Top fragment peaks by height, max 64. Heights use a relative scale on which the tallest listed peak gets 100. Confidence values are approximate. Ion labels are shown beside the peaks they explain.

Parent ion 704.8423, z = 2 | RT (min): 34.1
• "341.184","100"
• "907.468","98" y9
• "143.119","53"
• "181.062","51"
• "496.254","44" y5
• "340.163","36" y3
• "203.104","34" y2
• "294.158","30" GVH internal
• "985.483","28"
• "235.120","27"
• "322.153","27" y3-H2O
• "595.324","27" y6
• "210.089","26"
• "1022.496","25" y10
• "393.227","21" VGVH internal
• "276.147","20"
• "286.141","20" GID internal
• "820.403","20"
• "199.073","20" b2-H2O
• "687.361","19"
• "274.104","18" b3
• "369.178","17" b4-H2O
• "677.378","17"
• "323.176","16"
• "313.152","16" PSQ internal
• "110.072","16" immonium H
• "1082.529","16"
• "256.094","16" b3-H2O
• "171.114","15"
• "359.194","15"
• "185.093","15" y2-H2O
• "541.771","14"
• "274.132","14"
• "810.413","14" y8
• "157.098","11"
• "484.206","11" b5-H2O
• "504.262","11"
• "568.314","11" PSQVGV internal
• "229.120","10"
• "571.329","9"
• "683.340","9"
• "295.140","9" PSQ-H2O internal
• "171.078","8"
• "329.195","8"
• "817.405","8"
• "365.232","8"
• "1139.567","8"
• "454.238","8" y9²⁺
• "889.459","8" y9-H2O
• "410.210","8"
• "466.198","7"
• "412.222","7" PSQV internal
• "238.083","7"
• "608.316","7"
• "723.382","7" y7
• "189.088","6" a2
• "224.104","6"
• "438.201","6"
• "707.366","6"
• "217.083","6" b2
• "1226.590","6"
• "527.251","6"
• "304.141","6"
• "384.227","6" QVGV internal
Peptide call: ESGIDPSQVGVHPS
Confidence in the match: high, 99%
Modified residues: none | Chemical formula: C59H93N17O23 | Theoretical neutral mass: 1407.6630 Da | Matched intensity: 48% | Cleavages seen: 10 of 13 | Protein's organism: Homo sapiens

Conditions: Origin (species): Homo sapiens. The fragmentation method was HCD.